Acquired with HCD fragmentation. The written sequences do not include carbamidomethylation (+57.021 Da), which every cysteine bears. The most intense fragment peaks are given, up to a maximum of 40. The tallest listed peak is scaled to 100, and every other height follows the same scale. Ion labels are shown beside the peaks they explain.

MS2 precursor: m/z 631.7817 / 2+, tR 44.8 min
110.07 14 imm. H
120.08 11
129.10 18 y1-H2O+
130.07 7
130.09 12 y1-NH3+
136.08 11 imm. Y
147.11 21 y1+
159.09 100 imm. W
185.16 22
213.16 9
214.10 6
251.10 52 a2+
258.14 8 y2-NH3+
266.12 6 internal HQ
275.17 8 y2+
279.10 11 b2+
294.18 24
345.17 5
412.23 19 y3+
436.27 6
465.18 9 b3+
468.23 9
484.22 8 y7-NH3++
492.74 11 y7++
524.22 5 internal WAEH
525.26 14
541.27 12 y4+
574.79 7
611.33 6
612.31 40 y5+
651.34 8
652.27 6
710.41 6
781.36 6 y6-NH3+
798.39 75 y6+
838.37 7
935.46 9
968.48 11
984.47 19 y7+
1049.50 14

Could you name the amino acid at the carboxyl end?
Lysine, K.

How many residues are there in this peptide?
Length: 9 residues.

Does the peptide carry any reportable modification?
No, none to report.

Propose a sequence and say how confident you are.
DYWWAEHQK (99%)

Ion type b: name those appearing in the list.
b2 and b3.